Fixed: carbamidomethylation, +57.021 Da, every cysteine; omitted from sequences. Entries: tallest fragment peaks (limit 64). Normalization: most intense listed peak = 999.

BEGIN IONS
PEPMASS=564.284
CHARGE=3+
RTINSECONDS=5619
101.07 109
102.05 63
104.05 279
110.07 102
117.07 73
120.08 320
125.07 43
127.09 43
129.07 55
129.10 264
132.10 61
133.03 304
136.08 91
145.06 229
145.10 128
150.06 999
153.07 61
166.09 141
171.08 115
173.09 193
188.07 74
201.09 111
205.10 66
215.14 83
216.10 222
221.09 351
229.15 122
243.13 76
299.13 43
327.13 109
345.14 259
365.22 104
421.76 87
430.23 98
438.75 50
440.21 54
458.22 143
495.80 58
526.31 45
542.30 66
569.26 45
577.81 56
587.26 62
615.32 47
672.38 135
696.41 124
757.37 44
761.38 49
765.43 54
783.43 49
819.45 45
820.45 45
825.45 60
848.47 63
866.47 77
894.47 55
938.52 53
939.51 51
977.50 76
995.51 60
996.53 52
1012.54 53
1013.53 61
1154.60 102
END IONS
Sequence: SGAELEGLVRAAQSTAM (secure)
Modifications: none
Chemical formula: C69H119N21O26S
Calculated monoisotopic mass: 1689.8356 Da
Backbone bonds with an ion: 11 of 16
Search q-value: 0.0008
Source protein: Vesicle-fusing ATPase (NSF, P46459)
Protein's organism: Homo sapiens
Observed mass: 1689.830 Da
Residues the ladder does not order: S1-G2, G7-L8, V9-R10, Q13-T15
Fragment annotation:
150.06	y_1 +M
221.09	y_2 +A
145.06	b_2 +SG
216.10	b_3 +A
345.14	b_4 +E
458.22	b_5 +L
587.26	b_6 +E
757.37	b_8 +GL
1012.54	b_10 +VR
542.30	b_11 2+ +A
1154.60	b_12 +A
577.81	b_12 2+
327.13	b_4-H2O
440.21	b_5-H2O
569.26	b_6-H2O
995.51	b_10-NH3
117.07	a_2
430.23	a_5
129.07	internal-GA
145.10	internal-TA-CO
173.09	internal-TA
201.09	internal-AE
215.14	internal-EL-CO
243.13	internal-EL
101.07	imm. Q
102.05	imm. E
104.05	imm. M

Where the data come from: In terms of species, the sample is from Homo sapiens. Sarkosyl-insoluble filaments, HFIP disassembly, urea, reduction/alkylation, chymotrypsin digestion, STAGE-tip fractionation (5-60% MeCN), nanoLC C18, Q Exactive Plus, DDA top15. Sample conditions: material: prefrontal cortex, sarkosyl-insoluble filament extract; clinical group: FTLD-TDP type C; extract: sarkosyl-insoluble, chymotrypsin digest; fraction: 5. Digestion of the proteins employed chymotrypsin. Fragmentation: HCD; instrument: Q Exactive Plus.